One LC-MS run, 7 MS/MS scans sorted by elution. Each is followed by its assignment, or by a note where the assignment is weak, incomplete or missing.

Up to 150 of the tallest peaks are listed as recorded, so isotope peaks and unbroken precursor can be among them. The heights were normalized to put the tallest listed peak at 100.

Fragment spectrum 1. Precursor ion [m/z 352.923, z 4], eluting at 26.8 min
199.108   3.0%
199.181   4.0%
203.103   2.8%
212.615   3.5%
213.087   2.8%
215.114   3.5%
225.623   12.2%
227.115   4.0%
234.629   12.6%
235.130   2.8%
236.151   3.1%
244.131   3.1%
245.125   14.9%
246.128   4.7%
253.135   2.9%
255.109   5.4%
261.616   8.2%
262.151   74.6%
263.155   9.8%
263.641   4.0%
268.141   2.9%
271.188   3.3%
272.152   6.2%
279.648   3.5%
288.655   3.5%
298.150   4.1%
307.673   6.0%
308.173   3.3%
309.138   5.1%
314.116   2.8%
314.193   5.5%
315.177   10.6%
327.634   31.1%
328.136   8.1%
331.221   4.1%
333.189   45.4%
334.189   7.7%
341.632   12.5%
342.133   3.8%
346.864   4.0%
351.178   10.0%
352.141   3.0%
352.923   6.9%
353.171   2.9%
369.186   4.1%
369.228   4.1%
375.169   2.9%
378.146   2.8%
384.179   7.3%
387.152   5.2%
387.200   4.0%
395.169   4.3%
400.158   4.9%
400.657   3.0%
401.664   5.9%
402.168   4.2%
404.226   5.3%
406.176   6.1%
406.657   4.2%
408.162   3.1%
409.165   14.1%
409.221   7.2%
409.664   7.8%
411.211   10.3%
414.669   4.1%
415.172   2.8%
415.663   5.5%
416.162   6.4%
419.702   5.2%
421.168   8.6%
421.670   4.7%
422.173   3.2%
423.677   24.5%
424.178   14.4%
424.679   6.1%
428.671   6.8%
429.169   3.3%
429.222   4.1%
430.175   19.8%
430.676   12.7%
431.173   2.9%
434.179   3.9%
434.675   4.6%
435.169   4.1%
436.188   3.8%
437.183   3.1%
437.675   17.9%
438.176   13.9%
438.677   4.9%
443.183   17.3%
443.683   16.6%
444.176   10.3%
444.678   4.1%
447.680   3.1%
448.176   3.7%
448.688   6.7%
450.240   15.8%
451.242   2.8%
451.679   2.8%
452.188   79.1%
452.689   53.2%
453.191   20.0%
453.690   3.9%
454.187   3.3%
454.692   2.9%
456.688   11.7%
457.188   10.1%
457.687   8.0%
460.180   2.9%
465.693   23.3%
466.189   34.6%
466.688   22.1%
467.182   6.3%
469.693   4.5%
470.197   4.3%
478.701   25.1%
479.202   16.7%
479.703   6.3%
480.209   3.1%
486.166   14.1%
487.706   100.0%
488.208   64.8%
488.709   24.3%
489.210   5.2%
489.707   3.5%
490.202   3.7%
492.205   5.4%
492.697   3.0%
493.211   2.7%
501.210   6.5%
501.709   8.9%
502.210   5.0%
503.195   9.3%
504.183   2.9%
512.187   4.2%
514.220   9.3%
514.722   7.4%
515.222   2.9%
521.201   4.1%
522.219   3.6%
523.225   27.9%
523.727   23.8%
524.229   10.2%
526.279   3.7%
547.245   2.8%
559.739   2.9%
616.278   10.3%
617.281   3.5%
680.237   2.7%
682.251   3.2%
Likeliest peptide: no peptide assigned

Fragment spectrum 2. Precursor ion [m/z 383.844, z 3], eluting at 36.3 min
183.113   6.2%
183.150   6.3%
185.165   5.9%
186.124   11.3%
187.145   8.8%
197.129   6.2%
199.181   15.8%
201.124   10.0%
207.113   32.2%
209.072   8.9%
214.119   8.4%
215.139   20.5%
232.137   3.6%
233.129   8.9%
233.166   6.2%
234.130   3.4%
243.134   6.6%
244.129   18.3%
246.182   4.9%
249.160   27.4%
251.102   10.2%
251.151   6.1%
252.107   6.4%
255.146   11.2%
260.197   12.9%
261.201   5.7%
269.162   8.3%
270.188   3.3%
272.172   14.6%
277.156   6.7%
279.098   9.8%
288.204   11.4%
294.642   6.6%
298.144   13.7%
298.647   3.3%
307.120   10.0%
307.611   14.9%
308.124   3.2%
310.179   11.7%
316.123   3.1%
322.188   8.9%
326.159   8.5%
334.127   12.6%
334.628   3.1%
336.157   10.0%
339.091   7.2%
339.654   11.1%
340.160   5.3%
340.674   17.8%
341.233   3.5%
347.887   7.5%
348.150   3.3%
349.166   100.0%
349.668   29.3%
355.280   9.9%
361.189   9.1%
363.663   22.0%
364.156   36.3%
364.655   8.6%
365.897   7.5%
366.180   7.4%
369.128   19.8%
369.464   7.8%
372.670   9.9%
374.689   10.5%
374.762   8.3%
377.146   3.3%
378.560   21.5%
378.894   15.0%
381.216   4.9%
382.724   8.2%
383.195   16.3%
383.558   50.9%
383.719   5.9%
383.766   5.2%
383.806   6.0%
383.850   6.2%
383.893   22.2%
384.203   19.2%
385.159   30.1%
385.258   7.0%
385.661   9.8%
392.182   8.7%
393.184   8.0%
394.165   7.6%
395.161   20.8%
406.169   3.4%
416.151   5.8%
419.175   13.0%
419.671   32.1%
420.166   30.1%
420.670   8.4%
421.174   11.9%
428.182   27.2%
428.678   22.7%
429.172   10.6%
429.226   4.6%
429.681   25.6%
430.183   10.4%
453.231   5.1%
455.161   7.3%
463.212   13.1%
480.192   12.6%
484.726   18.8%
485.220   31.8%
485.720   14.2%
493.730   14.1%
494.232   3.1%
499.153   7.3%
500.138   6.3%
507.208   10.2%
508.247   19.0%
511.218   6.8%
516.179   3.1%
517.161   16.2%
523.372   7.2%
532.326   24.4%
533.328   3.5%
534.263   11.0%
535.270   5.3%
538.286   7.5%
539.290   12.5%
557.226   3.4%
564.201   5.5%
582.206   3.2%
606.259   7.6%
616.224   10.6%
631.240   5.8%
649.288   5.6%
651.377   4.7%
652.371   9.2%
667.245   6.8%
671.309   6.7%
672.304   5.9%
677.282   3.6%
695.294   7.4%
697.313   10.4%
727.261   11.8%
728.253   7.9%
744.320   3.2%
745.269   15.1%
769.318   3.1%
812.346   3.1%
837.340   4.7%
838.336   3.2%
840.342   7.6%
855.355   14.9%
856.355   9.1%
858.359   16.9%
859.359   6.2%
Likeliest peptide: YIELPDAYK, carrying a calcium ion in place of two protons (+37.947 Da) at an undetermined site (highly likely, 90%)
Fragment annotation: a2 (249.160) | b2 (277.156) | y5-H2O++ (307.120) | y5-NH3++ (307.611) | y2 (310.179) | y5++ (316.123) | y6-H2O++ (363.663) | y6-NH3++ (364.156) | y6-NH3++ M+1 (364.655) | y6++ (372.670) | y3 (381.216) | y7-H2O++ (428.182) | y8-H2O++ (484.726) | y8-NH3++ (485.220) | y8-NH3++ M+1 (485.720) | y8++ (493.730) | y8++ M+1 (494.232) | y4-H2O (516.179) | y4-NH3 (517.161) | y5 (631.240) | y6 (744.320) | b6 (769.318) | b7 (840.342) | y7-H2O (855.355) | y7-H2O M+1 (856.355)

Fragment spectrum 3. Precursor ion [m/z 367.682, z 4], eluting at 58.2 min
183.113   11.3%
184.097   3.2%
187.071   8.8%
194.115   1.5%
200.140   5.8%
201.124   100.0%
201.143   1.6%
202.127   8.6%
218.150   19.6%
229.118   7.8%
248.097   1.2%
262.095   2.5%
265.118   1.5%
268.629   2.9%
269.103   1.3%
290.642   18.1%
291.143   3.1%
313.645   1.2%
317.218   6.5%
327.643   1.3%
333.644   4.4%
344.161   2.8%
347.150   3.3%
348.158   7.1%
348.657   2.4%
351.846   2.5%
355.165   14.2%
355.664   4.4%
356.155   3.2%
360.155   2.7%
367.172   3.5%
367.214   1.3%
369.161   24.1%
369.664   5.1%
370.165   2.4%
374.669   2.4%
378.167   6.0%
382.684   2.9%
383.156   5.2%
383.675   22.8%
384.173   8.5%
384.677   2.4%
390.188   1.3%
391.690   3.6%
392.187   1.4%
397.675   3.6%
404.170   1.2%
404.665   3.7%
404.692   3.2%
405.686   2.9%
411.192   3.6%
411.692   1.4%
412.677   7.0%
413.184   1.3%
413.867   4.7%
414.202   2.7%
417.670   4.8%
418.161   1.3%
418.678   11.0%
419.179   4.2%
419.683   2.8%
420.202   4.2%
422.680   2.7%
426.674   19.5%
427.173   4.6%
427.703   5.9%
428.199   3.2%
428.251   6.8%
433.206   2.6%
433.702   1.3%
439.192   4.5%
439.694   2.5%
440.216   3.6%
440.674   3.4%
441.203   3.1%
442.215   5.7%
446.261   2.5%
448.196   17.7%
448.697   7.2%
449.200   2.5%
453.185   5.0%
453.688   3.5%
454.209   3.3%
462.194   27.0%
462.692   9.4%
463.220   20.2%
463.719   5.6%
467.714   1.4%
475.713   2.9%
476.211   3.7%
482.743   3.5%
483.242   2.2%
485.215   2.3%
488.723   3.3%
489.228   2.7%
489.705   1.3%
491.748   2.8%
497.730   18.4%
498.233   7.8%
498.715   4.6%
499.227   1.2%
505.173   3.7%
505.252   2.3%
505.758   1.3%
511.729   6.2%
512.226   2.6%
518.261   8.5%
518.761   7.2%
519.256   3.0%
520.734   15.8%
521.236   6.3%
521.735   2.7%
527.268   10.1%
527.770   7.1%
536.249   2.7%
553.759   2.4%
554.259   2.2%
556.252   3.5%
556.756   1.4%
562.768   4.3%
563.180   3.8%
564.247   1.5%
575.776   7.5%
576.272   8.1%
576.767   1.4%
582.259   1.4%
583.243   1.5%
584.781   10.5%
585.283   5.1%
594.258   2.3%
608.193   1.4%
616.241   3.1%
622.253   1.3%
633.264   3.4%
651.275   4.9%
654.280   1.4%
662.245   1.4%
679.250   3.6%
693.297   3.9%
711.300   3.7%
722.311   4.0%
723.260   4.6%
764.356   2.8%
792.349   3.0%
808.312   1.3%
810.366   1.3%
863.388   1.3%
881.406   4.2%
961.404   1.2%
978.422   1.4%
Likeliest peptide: DIADAVTAAGVEVAK plus a calcium ion in place of two protons (+37.947 Da), site not determined (highly likely, 90%)
Fragment annotation: y2-H2O (200.140) | a2 (201.124) | y2-H2O M+1 (201.143) | a2 M+1 (202.127) | y2 (218.150) | b2 (229.118) | y3 (317.218) | y8-H2O++ (382.684) | y8++ (391.690) | y9-H2O++ (433.206) | y9-NH3++ (433.702) | y9++ (442.215) | y10-H2O++ (482.743) | y10-H2O++ M+1 (483.242) | y10++ (491.748) | y11-H2O++ (518.261) | y11-H2O++ M+1 (518.761) | y11++ (527.268) | y11++ M+1 (527.770) | y12-H2O++ (575.776) | y12-NH3++ (576.272) | y12++ (584.781) | y12++ M+1 (585.283) | y8-H2O (764.356)

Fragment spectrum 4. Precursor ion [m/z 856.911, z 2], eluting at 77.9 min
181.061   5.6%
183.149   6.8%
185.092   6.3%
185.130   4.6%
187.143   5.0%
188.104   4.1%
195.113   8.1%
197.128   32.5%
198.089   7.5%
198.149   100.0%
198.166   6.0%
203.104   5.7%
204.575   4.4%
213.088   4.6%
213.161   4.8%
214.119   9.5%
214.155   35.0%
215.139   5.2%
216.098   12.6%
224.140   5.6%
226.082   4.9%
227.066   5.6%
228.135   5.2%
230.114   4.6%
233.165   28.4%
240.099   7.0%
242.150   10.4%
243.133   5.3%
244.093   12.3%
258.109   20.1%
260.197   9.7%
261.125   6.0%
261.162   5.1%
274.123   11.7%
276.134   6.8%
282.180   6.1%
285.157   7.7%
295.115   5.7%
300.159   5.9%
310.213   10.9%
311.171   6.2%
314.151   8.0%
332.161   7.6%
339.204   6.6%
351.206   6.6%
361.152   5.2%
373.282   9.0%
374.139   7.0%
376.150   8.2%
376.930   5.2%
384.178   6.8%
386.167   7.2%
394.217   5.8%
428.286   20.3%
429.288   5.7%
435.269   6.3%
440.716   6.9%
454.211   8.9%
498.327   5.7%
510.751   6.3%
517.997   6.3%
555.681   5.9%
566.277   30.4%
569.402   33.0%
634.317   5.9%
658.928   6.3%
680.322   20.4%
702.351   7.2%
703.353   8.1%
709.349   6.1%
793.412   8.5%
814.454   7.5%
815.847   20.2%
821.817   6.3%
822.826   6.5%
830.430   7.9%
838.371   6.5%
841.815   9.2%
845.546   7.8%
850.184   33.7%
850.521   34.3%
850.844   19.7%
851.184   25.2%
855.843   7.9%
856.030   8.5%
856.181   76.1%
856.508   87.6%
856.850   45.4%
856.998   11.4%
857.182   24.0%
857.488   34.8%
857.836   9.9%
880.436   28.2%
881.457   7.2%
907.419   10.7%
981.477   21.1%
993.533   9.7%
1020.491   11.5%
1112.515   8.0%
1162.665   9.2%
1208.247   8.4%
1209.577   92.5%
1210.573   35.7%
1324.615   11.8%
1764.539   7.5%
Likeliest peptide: IFQDPMTSLNPYMR (almost certain, 99%)
Backbone bonds with an ion: 9 of 13 | Cleavage: one end was not made by the enzyme
Fragment annotation: a2 (233.165) | b2 (261.162) | y7++ (440.716) | y4 (566.277) | y5 (680.322) | y6 (793.412) | y7 (880.436) | y8 (981.477) | y9 (1112.515) | y10 (1209.577) | y10 M+1 (1210.573) | y11 (1324.615)

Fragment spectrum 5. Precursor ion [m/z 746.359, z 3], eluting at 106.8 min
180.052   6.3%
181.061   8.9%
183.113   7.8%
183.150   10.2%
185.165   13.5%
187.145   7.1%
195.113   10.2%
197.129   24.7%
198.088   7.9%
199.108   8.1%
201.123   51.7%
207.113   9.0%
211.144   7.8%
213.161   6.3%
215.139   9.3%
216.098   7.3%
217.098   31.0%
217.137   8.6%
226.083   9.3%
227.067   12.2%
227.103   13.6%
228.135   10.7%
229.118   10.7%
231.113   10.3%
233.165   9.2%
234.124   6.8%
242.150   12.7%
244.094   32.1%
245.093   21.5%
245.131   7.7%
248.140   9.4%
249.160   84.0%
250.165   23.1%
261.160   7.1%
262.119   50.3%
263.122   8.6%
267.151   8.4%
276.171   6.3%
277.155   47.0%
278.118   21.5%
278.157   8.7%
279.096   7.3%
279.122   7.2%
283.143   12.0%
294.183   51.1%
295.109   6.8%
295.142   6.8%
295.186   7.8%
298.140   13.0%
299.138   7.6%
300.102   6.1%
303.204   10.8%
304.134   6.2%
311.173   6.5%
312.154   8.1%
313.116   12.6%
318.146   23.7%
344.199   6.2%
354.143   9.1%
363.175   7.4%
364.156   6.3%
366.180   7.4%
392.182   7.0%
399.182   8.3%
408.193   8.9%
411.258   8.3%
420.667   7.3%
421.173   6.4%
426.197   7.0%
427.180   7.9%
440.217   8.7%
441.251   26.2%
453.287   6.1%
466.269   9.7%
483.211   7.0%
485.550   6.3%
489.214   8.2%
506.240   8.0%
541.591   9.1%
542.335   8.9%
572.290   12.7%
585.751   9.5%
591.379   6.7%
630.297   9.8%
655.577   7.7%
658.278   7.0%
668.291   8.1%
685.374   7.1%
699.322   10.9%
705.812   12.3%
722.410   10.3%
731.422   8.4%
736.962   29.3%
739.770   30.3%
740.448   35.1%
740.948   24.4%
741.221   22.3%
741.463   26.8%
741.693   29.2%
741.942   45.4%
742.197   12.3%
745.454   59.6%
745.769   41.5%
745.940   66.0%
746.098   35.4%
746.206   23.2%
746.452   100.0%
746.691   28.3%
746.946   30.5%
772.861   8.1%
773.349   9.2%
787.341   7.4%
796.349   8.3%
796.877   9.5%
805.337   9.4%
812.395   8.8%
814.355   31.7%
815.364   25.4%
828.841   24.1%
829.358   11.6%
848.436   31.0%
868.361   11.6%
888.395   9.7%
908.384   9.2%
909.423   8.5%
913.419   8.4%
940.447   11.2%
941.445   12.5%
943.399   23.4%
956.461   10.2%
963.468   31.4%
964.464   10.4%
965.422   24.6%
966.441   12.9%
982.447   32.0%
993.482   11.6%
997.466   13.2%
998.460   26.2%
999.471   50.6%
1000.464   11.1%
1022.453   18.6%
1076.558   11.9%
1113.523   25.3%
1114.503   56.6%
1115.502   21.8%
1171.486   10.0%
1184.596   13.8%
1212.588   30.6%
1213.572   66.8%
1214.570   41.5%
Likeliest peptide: SIQDSLYTDHIDYLMFFK selected as M+1 (more likely than not, 75%) or SIQ[+0.9840]DSLYTDHIDYLMFFK (less likely, 15%)
Fragment annotation (first sequence): b2-H2O (183.113) | b2 (201.123) | y2-H2O (276.171) | y2-NH3 (277.155) | y2-NH3 M+1 (278.157) | y2 (294.183) | y2 M+1 (295.186) | b3-H2O (311.173) | b3-NH3 (312.154) | b4-H2O (426.197) | b4-NH3 (427.180) | y3 (441.251) | y4 (572.290) | y5 (685.374) | y12++ (796.877) | y6 (848.436) | y7 (963.468) | y7 M+1 (964.464) | y8 (1076.558)

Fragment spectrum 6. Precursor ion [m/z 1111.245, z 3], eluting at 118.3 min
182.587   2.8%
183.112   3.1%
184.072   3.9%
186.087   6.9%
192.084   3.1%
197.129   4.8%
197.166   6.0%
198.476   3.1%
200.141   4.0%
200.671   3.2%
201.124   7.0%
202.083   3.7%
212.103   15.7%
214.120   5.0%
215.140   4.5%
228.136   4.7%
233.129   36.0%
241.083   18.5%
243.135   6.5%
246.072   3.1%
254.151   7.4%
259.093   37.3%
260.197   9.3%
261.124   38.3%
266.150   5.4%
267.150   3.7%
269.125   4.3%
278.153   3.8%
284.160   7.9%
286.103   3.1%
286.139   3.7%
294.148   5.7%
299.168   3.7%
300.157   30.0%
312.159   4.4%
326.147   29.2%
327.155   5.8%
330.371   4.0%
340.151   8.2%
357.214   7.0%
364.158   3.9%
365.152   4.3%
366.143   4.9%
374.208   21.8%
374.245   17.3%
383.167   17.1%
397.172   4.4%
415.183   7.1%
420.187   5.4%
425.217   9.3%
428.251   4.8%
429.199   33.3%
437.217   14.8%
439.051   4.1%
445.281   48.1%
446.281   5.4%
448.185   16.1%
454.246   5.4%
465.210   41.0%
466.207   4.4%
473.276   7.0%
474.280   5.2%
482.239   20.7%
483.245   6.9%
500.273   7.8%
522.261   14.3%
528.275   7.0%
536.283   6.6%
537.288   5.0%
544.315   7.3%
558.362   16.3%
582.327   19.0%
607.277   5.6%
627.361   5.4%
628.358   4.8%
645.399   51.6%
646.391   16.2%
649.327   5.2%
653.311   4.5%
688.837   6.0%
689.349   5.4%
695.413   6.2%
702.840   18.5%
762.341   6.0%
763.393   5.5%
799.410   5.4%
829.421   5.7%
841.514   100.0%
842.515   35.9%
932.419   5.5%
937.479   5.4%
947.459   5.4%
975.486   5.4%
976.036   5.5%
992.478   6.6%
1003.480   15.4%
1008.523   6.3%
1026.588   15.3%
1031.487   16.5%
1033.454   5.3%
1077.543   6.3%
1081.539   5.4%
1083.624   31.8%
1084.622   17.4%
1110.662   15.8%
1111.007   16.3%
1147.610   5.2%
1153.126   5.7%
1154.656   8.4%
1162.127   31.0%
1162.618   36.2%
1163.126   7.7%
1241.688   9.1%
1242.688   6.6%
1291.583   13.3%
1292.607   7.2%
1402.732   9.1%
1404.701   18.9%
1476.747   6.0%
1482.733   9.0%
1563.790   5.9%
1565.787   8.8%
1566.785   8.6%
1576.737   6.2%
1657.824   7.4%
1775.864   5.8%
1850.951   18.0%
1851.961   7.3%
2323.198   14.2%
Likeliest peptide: not identified

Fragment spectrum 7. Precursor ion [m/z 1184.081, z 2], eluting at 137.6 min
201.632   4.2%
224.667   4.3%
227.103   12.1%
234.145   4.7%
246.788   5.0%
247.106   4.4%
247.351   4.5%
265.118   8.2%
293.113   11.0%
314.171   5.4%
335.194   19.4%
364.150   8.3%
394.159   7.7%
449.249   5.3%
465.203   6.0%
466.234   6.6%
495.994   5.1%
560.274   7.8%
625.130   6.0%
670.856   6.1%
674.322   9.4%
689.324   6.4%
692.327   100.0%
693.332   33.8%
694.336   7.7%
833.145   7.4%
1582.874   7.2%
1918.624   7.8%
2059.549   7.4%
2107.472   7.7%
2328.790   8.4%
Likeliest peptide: LTYEALLEFTSEYIPEMTSK selected as M+2 (about even, 60%)
Fragment annotation: int PE (227.103) | y2 (234.145) | int TY-H2O (247.106) | int TY (265.118) | int YE (293.113) | int EAL (314.171) | y3 (335.194) | int YEA (364.150) | int TYE (394.159) | y4 (466.234) | b5-H2O (560.274) | y6-H2O (674.322) | y6 (692.327) | y6 M+1 (693.332) | y6 M+2 (694.336)

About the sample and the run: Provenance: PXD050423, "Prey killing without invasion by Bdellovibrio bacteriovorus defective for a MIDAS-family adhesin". Conditions of this sample: organism: Escherichia coli prey with Bdellovibrio bacteriovorus predator; strain: B. bacteriovorus HD100 Δbd0875 on E. coli S17-1; material: empty bdelloplasts enriched by Percoll gradient; genotype: predator deletion of bd0875 (MIDAS adhesin). The peptides result from digestion with trypsin. The spectra come from Q Exactive, and fragmentation was by HCD.